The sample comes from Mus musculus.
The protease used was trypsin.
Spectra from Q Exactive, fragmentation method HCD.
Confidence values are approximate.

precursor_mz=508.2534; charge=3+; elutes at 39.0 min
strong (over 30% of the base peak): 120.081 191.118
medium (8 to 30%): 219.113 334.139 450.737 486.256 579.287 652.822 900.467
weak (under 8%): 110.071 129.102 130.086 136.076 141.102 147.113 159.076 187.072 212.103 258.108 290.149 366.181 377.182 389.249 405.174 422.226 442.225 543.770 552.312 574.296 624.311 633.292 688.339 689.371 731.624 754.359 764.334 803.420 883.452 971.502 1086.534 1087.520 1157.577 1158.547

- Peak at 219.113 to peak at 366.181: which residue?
  The gap equals 147.068 and corresponds to phenylalanine (F), which has a residue mass of 147.068.

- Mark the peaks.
  147.11 = y1; 389.25 = y2; 552.31 = y3; 689.37 = y4; 803.42 = y5; 900.47 = y6; 450.74 = y6(2+); 971.50 = y7; 486.26 = y7(2+); 1086.53 = y8; 543.77 = y8(2+); 1157.58 = y9; 579.29 = y9(2+); 652.82 = y10(2+); 688.34 = y11(2+); 219.11 = b2; 366.18 = b3; 129.10 = y1-H2O; 130.09 = y1-NH3; 442.23 = y6-NH3(2+); 191.12 = a2; 159.08 = internal AD-CO; 187.07 = internal AD; 212.10 = internal PN; 258.11 = internal ADA; 290.15 = internal AFA; 334.14 = internal FAD; 405.17 = internal AFAD; 754.36 = internal PNHYK[+114.0429]; 110.07 = Imm-H; 120.08 = Imm-F; 136.08 = Imm-Y

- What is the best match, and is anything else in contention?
  #1 FAFADAPNHYK[+114.0429]K | confident

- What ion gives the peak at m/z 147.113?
  mz=147.113; ion=y1; description=the last residue (K), charge 1+